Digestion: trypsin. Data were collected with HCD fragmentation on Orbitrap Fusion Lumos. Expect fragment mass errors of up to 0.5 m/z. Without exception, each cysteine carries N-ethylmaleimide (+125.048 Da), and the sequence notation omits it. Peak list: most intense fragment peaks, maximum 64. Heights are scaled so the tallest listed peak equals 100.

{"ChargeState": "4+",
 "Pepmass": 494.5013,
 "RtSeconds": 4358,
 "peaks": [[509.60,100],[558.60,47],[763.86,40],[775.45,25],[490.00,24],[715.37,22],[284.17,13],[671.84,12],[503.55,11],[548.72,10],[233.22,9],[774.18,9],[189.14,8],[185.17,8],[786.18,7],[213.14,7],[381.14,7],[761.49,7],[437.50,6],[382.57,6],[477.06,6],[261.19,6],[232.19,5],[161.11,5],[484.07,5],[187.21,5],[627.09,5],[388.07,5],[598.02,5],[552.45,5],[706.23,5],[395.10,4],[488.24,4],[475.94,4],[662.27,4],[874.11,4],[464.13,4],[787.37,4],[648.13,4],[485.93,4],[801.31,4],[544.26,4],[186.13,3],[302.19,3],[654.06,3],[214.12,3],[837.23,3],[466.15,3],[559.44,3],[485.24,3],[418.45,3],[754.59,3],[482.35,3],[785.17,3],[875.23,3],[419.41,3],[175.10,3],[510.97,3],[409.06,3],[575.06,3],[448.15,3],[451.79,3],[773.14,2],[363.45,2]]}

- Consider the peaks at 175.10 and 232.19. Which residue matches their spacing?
  With a residue mass of 57.02, glycine (G) matches the gap of 57.09.

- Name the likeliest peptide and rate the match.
  * STIFPSFVGHTFAVHDGR - 0.99

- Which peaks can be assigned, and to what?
  m/z 509.60: y14+++
m/z 558.60: y15+++
m/z 763.86: y14++
m/z 490.00: prec-H2O++++
m/z 715.37: y13++
m/z 284.17: b3-H2O
m/z 671.84: y12++
m/z 548.72: y10++
m/z 189.14: b2
m/z 232.19: y2
m/z 161.11: a2
m/z 801.31: y7
m/z 302.19: b3
m/z 175.10: y1

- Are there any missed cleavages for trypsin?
  No, none.

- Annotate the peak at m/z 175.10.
  mz=175.10; ion=y1; description=the last residue (R), charge 1+

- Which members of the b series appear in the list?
  b2 and b3.